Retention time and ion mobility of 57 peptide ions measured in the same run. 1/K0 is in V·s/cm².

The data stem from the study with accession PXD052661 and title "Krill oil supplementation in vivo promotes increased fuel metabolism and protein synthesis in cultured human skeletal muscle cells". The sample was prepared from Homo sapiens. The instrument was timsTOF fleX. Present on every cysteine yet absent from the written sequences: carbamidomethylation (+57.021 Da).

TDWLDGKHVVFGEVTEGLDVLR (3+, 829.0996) RT 61.7 min; 1/K0 = 0.974
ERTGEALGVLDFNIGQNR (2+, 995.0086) RT 65.1 min; 1/K0 = 1.127
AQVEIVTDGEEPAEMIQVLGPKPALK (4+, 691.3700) RT 44.0 min; 1/K0 = 0.897
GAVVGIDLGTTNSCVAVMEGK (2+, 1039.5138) RT 38.5 min; 1/K0 = 1.085
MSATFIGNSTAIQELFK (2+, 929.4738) RT 49.6 min; 1/K0 = 1.039
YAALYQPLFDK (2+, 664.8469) RT 34.0 min; 1/K0 = 0.885
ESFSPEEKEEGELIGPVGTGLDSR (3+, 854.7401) RT 31.2 min; 1/K0 = 0.901
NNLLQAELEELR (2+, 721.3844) RT 40.6 min; 1/K0 = 0.919
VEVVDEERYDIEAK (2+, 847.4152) RT 20.3 min; 1/K0 = 1.024
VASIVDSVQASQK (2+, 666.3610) RT 18.9 min; 1/K0 = 0.899
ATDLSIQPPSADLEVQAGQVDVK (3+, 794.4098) RT 37.2 min; 1/K0 = 0.955
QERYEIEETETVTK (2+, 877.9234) RT 15.1 min; 1/K0 = 1.004
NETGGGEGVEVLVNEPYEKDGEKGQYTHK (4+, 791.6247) RT 20.0 min; 1/K0 = 0.912
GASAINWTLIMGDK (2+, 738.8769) RT 41.9 min; 1/K0 = 0.922
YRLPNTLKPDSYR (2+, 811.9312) RT 18.6 min; 1/K0 = 0.977
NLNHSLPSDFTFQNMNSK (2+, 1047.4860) RT 28.9 min; 1/K0 = 1.097
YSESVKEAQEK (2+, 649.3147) RT 7.2 min; 1/K0 = 0.911
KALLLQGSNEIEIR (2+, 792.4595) RT 26.2 min; 1/K0 = 1.023
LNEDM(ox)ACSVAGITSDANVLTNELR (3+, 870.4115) RT 42.9 min; 1/K0 = 1.013
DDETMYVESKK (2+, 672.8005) RT 10.8 min; 1/K0 = 0.913
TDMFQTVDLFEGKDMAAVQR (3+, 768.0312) RT 42.4 min; 1/K0 = 0.880
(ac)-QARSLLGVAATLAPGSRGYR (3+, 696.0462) RT 27.6 min; 1/K0 = 0.898
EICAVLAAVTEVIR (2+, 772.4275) RT 55.7 min; 1/K0 = 1.023
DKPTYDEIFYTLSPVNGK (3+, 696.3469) RT 40.4 min; 1/K0 = 0.891
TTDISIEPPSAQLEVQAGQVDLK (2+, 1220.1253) RT 39.4 min; 1/K0 = 1.190
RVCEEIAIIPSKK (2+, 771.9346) RT 16.8 min; 1/K0 = 0.951
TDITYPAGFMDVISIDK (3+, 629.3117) RT 51.1 min; 1/K0 = 0.858
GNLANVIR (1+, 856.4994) RT 17.0 min; 1/K0 = 1.229
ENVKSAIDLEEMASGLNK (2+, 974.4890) RT 48.1 min; 1/K0 = 1.068
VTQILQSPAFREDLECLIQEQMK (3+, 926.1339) RT 50.4 min; 1/K0 = 0.923
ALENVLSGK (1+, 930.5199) RT 19.6 min; 1/K0 = 1.274
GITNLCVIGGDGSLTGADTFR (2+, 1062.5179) RT 40.7 min; 1/K0 = 1.063
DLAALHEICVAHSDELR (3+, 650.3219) RT 28.7 min; 1/K0 = 0.872
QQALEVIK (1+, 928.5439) RT 17.0 min; 1/K0 = 1.275
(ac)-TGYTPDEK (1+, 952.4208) RT 13.2 min; 1/K0 = 1.268
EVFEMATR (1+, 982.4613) RT 19.3 min; 1/K0 = 1.274
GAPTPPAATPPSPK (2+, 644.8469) RT 15.1 min; 1/K0 = 0.886
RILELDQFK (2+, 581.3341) RT 24.6 min; 1/K0 = 0.855
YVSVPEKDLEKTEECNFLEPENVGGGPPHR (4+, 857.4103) RT 28.1 min; 1/K0 = 0.954
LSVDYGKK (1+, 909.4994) RT 9.2 min; 1/K0 = 1.263
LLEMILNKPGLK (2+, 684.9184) RT 31.8 min; 1/K0 = 0.938
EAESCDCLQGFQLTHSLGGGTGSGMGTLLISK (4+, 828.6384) RT 43.3 min; 1/K0 = 0.982
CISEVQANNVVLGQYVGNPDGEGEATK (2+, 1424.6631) RT 32.6 min; 1/K0 = 1.201
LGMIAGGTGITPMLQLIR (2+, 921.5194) RT 54.2 min; 1/K0 = 1.043
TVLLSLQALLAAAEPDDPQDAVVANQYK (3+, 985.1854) RT 59.5 min; 1/K0 = 0.974
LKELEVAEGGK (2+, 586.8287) RT 12.6 min; 1/K0 = 0.863
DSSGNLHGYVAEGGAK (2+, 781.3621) RT 12.2 min; 1/K0 = 0.944
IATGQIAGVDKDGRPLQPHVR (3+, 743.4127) RT 17.2 min; 1/K0 = 0.899
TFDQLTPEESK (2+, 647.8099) RT 18.6 min; 1/K0 = 0.865
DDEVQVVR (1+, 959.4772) RT 13.3 min; 1/K0 = 1.273
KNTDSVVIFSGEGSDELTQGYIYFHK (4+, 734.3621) RT 37.8 min; 1/K0 = 0.904
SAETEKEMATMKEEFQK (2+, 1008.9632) RT 18.4 min; 1/K0 = 1.097
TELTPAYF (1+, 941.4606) RT 35.5 min; 1/K0 = 1.274
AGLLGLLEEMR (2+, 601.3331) RT 51.3 min; 1/K0 = 0.869
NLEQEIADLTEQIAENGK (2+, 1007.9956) RT 56.3 min; 1/K0 = 1.070
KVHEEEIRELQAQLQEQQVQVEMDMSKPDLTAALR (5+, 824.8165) RT 42.8 min; 1/K0 = 0.952
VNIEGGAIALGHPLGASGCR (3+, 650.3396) RT 27.9 min; 1/K0 = 0.889